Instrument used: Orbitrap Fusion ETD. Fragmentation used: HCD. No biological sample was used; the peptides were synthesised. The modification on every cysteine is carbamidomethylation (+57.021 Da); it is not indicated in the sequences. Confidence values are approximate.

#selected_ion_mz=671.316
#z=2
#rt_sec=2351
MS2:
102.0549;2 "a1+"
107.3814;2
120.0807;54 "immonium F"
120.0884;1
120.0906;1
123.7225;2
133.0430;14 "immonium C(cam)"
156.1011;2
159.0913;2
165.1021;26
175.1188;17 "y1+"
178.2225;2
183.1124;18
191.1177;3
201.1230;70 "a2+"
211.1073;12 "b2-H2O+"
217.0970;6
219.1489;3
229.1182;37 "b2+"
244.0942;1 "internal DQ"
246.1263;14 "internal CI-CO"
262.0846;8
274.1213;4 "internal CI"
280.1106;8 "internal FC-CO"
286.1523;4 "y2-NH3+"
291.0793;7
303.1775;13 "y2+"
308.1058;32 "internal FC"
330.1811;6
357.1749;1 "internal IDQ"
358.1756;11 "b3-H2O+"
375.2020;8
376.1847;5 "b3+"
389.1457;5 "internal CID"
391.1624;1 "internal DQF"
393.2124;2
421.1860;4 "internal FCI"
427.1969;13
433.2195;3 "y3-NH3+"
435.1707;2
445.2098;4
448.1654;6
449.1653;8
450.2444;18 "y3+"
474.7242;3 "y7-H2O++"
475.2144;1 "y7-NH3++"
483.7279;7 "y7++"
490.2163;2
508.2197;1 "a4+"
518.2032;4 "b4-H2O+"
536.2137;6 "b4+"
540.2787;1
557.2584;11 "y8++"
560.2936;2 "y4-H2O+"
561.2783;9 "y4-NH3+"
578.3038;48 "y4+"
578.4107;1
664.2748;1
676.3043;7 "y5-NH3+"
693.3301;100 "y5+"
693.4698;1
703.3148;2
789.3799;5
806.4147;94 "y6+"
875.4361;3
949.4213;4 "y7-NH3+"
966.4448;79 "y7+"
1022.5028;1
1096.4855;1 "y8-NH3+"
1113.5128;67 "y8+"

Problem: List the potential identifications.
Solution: EVFCIDQFQR
Assignment confidence: 0.99

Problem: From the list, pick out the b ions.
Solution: b2, b3 and b4.

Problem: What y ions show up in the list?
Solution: y1, y2, y3, y4, y5, y6, y7 and y8.